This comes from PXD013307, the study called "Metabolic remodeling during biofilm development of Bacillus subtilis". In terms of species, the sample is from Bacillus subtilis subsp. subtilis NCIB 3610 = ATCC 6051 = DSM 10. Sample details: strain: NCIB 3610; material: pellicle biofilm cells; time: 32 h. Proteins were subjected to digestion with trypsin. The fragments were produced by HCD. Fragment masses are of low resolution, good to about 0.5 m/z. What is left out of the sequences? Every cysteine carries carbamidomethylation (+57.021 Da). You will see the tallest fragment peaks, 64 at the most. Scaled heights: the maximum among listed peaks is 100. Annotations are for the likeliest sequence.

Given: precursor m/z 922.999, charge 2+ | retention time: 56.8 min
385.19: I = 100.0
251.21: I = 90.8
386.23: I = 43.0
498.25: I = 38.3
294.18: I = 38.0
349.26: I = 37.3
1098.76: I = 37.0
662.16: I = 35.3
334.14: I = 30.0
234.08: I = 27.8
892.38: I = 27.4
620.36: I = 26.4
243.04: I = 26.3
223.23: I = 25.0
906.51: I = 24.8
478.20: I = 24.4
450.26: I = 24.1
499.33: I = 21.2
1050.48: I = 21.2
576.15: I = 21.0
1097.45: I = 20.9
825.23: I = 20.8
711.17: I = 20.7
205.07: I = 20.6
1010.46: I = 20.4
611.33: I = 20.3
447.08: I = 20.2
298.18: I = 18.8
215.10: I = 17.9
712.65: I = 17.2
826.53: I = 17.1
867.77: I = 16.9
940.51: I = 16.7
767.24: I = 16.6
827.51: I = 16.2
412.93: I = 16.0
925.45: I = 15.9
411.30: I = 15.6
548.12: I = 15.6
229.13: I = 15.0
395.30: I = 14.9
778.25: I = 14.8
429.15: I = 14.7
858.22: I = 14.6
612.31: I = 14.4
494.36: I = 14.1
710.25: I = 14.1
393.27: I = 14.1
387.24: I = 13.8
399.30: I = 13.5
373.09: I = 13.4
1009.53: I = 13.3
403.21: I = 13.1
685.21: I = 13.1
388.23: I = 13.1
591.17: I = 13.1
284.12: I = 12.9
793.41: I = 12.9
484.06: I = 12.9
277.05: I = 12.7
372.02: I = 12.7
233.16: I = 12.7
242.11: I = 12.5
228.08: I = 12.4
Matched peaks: 385.19 y3 +PLR | 498.25 y4 +L | 611.33 y5 +L | 710.25 y6 +V | 1009.53 y9 +ALD | 243.04 b2 +LE | 447.08 b4 +M(+15.99)G | 372.02 b3-H2O | 429.15 b4-H2O | 215.10 a2
Candidates, best first:
- LEM(+15.99)GSSQSALDVLLPLR 0.99
PTMs: oxidation on M3
Cleavages seen: 7 of 16
Protein match: Dimodular nonribosomal peptide synthase (dhbF, P45745)
Neutral mass: 1843.983 Da
Residues the ladder does not order: L1-E2, M3-G4, S5-S8, A9-D11, P15-R17